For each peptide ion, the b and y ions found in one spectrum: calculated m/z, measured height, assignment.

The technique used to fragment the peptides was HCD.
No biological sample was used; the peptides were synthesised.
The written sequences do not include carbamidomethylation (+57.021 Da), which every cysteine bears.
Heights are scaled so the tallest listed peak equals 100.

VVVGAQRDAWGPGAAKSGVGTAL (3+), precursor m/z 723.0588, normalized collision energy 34
132.10 42 y1
199.14 100 b2
203.14 29 y2
298.21 5 b3
355.23 3 b4
413.23 5 b8++
514.79 8 y12++
570.30 7 b11++
604.33 5 y7
618.83 2 b12++
647.34 4 b13++
710.43 3 b7
732.43 12 y8
782.42 8 b16++
803.46 14 y9
825.46 16 b8
871.45 4 y18++
874.50 8 y10
896.49 27 b9
906.97 4 y19++
931.52 10 y11
932.49 6 b20++
935.48 18 y20++
985.02 28 y21++
1028.57 14 y12
1082.57 24 b10
1085.59 16 y13
1139.60 42 b11
1364.71 4 b14
1435.74 6 b15

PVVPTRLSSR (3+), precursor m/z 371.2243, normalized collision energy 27
175.12 2 y1
197.13 18 b2
262.15 1 y2
296.20 2 b3
309.69 1 y5++
349.18 1 y3
360.21 1 y6++
408.74 57 y7++
458.27 100 y8++
462.27 2 y4
507.81 75 y9++
816.47 1 y7

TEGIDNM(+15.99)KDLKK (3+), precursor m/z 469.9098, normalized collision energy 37
147.11 100 y1
194.65 2 y3++
231.10 83 b2
252.16 1 y4++
275.21 45 y2
288.12 21 b3
316.21 1 y5++
388.29 55 y3
389.73 5 y6++
446.75 19 y7++
503.32 33 y4
504.26 35 y8++
560.81 8 y9++
589.32 29 y10++
631.41 25 y5
653.84 4 y11++
778.45 7 y6
892.49 10 y7
1007.52 20 y8

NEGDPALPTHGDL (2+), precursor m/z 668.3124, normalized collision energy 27
132.10 1 y1
244.09 46 b2
247.13 1 y2
301.11 6 b3
304.15 1 y3
416.14 36 b4
441.21 10 y4
460.75 21 y9++
513.19 1 b5
542.26 2 y5
584.23 6 b6
602.77 1 b12++
611.29 1 y12++
639.31 81 y6
697.32 17 b7
752.39 16 y7
823.43 6 y8
920.48 100 y9
1032.47 1 b10
1035.51 8 y10
1092.53 33 y11
1221.57 1 y12

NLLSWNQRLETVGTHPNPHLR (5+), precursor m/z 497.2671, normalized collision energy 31
175.12 30 y1
228.13 30 b2
261.66 6 y4++
288.20 12 y2
341.22 14 b3
367.21 36 y6++
435.74 16 y7++
486.26 5 y8++
514.77 26 y9++
522.31 39 y4
542.97 5 y14+++
564.31 11 y10++
585.65 17 y15+++
614.83 26 y11++
616.32 4 b16+++
623.67 86 y16+++
627.83 4 b10++
636.36 12 y5
654.34 3 b17+++
679.35 10 y12++
685.69 50 y17+++
714.70 66 y18+++
733.41 100 y6
752.40 6 y19+++
870.47 7 y7

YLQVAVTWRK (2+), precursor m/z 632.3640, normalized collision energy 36
147.11 5 y1
277.15 29 b2
303.21 5 y2
345.21 2 y5++
380.73 2 y6++
405.21 31 b3
430.26 1 y7++
489.29 10 y3
494.29 3 y8++
504.28 3 b4
550.83 2 y9++
575.32 2 b5
590.34 37 y4
689.41 35 y5
760.45 100 y6
859.51 84 y7
987.57 60 y8
1100.66 4 y9

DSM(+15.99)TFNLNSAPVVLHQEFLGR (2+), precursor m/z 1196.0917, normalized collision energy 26
175.12 8 y1
232.14 23 y2
345.22 11 y3
350.10 6 b3
451.15 12 b4
492.29 17 y4
598.22 10 b5
621.34 18 y5
647.87 3 y11++
712.26 11 b6
726.90 2 y13++
749.39 36 y6
783.92 5 y14++
825.34 43 b7
840.47 11 y15++
886.45 64 y7
897.49 23 y16++
939.39 10 b8
971.02 23 y17++
999.54 51 y8
1021.54 24 y18++
1026.42 15 b9
1095.06 8 y19++
1097.46 16 b10
1098.61 28 y9
1138.58 53 y20++
1294.73 100 y11
1365.76 22 y12
1452.80 14 y13
1566.84 5 y14

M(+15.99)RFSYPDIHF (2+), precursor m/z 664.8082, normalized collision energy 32
166.09 5 y1
303.15 66 y2
304.14 8 b2
416.23 18 y3
451.21 1 b3
457.20 3 b7++
538.24 2 b4
582.27 9 b9++
628.31 6 y5
701.31 14 b5
878.40 1 y7
913.39 100 b7
1026.47 38 b8

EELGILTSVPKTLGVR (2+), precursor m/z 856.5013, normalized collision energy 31
175.12 29 y1
259.09 26 b2
429.20 35 b4
542.28 21 b5
585.86 19 y11++
670.92 26 y13++
727.46 13 y14++
770.49 100 y7
869.56 16 y8
956.59 43 y9
1057.64 73 y10
1170.72 87 y11

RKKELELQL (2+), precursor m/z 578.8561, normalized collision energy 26
132.10 2 y1
260.16 13 y2
285.20 2 b2
373.24 3 y3
392.74 2 b6++
449.28 11 b7++
513.31 100 b8++
542.34 2 b4
655.42 5 b5
784.47 15 b6
897.55 22 b7

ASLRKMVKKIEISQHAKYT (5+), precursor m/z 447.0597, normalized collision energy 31
120.07 100 y1
159.08 27 b2
186.12 3 b5+++
283.13 31 y2
310.16 31 y5++
344.20 4 b6++
348.22 4 b9+++
385.92 7 b10+++
393.74 4 b7++
411.22 19 y3
417.71 11 y7++
428.26 8 b4
439.91 8 y11+++
457.78 15 b8++
474.25 14 y8++
482.26 32 y4
482.61 8 y12+++
495.64 9 b13+++
538.32 19 b14+++
538.77 12 y9++
556.36 17 b5
578.37 8 b10++
584.01 15 b15+++
595.31 12 y10++
619.32 23 y5
642.89 11 b11++
650.39 14 b17+++
659.36 19 y11++
687.40 24 b6
699.44 16 b12++
786.47 10 b7
806.98 9 b14++
834.41 8 y7
875.51 7 b15++
914.56 7 b8